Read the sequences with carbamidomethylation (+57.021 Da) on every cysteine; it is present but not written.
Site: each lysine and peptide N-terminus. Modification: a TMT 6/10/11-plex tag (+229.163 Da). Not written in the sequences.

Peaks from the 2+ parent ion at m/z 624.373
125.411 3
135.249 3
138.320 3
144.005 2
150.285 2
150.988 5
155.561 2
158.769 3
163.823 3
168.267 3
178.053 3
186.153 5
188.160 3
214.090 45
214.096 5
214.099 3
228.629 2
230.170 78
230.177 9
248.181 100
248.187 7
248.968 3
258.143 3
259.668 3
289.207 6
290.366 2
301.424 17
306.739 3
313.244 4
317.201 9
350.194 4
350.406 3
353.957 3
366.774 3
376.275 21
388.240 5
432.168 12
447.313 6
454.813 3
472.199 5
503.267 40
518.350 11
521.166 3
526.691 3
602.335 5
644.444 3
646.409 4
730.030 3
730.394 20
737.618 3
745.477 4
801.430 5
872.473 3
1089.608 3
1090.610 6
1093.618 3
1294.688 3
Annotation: cleaved tag = 230.170; a1+ = 289.207; b1+ = 317.201; y1+ = 376.275; b2+ = 388.240; y2+ = 447.313; b3+ = 503.267; y3+ = 518.350; b4+ = 602.335; y4+ = 646.409; b5+ = 730.394; y5+ = 745.477; b6+ = 801.430; b7+ = 872.473
Potential peptides:
1) SADVQAAK, 99%
Mods: only the fixed ones; Chemical formula: C48[13C]8H96N12[15N]2O17; Bonds covered: 7 of 7; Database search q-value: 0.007; Specificity: one end was not made by the enzyme

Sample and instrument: Source organism: Mus musculus. Peptides were produced with trypsin as the protease. Fragmentation was carried out by HCD, with Q Exactive HF as the instrument.